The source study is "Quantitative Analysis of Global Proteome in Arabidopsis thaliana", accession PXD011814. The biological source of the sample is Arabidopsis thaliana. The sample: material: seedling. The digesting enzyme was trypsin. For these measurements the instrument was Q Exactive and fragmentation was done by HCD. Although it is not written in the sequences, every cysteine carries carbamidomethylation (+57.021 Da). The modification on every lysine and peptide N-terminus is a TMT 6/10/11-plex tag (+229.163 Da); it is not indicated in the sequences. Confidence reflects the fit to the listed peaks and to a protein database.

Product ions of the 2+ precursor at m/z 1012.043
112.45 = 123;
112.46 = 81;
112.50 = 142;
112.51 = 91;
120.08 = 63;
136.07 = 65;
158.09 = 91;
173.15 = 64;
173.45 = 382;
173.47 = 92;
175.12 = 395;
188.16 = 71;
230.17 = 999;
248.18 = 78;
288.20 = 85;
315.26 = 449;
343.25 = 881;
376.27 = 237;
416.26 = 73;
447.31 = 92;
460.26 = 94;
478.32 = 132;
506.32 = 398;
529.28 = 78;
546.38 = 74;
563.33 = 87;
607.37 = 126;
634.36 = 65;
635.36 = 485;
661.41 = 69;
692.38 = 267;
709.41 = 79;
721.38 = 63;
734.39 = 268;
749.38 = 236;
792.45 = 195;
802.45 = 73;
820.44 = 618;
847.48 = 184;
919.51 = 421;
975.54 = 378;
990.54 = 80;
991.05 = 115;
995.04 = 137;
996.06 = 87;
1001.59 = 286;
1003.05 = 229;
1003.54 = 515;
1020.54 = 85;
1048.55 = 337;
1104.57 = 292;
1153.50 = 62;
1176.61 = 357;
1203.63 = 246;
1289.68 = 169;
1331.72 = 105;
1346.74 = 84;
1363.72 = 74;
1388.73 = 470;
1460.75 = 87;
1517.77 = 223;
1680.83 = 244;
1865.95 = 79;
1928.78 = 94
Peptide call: LYEGQVEQLGNFQLR (secure, 99%)
PTMs: only the fixed ones
Formula: C88[13C]4H144N23[15N]O27
Matched intensity: 74%
Bond coverage: 13 of 14
Neutral mass: 2022.071 Da
Order not shown by the fragments: G10-N11
Peak annotations: 175.12: y1; 288.20: y2; 416.26: y3; 563.33: y4; 734.39: y6; 847.48: y7; 975.54: y8; 1104.57: y9; 1203.63: y10; 1331.72: y11; 1388.73: y12; 1517.77: y13; 1680.83: y14; 343.25: b1; 506.32: b2; 635.36: b3; 692.38: b4; 820.44: b5; 919.51: b6; 1048.55: b7; 1176.61: b8; 1289.68: b9; 1460.75: b11; 158.09: y1-NH3; 315.26: a1; 478.32: a2; 607.37: a3; 792.45: a5; 1003.05: p-H2O(2+); 1003.54: p-NH3(2+); 120.08: immonium F; 136.07: immonium Y; 230.17: whole tag